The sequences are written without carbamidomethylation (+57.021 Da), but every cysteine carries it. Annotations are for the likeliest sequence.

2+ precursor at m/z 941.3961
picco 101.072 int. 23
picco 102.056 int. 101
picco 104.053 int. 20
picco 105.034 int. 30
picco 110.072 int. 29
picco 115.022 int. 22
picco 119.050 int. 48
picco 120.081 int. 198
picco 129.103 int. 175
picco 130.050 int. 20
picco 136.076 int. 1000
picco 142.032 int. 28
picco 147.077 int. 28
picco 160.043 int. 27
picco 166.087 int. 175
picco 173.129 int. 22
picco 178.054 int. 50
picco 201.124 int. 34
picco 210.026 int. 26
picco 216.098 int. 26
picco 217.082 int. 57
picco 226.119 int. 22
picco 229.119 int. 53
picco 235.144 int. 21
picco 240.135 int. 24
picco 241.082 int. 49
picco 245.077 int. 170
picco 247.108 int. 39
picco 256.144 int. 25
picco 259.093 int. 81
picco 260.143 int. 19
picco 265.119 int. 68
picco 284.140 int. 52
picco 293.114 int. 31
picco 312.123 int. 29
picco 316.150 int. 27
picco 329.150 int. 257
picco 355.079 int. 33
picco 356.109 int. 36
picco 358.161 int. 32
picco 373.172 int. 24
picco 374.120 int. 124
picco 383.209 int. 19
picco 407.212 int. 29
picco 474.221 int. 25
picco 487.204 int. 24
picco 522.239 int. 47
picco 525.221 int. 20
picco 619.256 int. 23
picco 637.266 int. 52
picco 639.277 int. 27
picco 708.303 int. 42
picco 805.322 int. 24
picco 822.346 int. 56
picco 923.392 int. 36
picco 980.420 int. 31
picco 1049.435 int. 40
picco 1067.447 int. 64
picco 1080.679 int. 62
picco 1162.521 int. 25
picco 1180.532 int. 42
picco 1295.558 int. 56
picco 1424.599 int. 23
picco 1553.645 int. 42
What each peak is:
m/z 136.076: imm Y
m/z 329.150: y2
m/z 120.081: imm F
m/z 166.087: y1
m/z 245.077: int(DE)
m/z 374.120: int(DEE)
m/z 102.056: imm E
m/z 259.093: int(EE)
m/z 265.119: int(EY-CO)
m/z 1067.447: b10
m/z 217.082: int(DE-CO)
m/z 1295.558: b12
m/z 822.346: b7
m/z 229.119: int(LD)
m/z 637.266: b5
m/z 241.082: int(EE-H2O)
m/z 522.239: b4
m/z 708.303: b6
m/z 1180.532: b11
m/z 1553.645: b14
m/z 1049.435: b10-H2O
m/z 923.392: b8
m/z 356.109: int(DEE-H2O)
m/z 201.124: int(SL)
m/z 358.161: int(LDE)
m/z 293.114: int(EY)
m/z 980.420: b9
m/z 407.212: b3
m/z 639.277: b12-H2O^2
m/z 316.150: int(SLD)
m/z 216.098: int(NT)
m/z 1162.521: b11-H2O
m/z 805.322: b7-NH3
m/z 487.204: int(LDEE)
m/z 373.172: int(GSLD)
m/z 1424.599: b13
m/z 619.256: b5-H2O
m/z 173.129: int(SL-CO)
m/z 104.053: imm M
m/z 525.221: b10-H2O^2
m/z 260.143: b2
Proposed peptide: KMFDDANTGSLDEEYF
Match probability: 99%
Alternatives: none found
Formula: C82H116N18O31S; Calculated mass: 1880.7775 Da; Error: +0.1 ppm; Intensity explained: 79%; Bond coverage: 14 of 15; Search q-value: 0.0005; Neutral mass: 1880.778 Da; Cleavage: one end was not made by the enzyme

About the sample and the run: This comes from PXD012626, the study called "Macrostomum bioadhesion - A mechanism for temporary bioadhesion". The sample derives from Macrostomum lignano. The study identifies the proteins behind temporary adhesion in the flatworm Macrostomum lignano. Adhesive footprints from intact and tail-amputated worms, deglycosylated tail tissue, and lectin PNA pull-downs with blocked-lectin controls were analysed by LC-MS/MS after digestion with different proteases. Digestion of the proteins employed Lys-N. These are HCD spectra acquired on Q Exactive.